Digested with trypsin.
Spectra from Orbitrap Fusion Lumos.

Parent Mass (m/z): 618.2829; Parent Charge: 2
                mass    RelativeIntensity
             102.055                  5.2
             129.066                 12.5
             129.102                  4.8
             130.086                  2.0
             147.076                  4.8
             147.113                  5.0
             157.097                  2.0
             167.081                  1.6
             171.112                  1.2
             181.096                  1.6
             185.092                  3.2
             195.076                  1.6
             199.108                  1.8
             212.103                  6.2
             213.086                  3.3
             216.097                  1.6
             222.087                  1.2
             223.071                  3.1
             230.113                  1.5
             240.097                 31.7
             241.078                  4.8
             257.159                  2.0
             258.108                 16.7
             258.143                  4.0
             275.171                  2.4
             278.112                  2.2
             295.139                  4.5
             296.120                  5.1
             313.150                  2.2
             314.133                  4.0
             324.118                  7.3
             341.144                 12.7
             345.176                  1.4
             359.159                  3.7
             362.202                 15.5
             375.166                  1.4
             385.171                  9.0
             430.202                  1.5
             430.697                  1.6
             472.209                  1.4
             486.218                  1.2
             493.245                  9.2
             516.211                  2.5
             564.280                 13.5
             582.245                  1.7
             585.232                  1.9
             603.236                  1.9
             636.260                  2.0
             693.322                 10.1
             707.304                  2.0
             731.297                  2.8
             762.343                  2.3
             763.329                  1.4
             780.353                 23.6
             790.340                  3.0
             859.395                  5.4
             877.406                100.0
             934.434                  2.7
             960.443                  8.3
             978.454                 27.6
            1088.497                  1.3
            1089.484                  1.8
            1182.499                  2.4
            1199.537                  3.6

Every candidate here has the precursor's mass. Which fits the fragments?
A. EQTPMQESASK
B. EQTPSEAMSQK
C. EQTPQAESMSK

B
b and y ion matches: 6 for A, 11 for B and 6 for C.

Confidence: very high
Fragment assignments: 147.11 [y1], 275.17 [y2], 362.20 [y3], 493.25 [y4], 564.28 [y5], 693.32 [y6], 780.35 [y7], 877.41 [y8], 978.45 [y9], 258.11 [b2], 359.16 [b3], 129.10 [y1-18], 130.09 [y1-17], 257.16 [y2-18], 258.14 [y2-17], 345.18 [y3-17], 762.34 [y7-18], 763.33 [y7-17], 859.40 [y8-18], 430.20 [y8-18^2], 430.70 [y8-17^2], 960.44 [y9-18], 1088.50 [y10-18], 1089.48 [y10-17], 240.10 [b2-18], 241.08 [b2-17], 341.14 [b3-18], 102.06 [a1], 230.11 [a2], 157.10 [int(PS-28)], 167.08 [int(PS-18)], 171.11 [int(TP-28)], 181.10 [int(TP-18)], 185.09 [int(PS)], 199.11 [int(TP)], 216.10 [int(SQ)], 314.13 [int(PSE)], 385.17 [int(PSEA)], 516.21 [int(PSEAM)]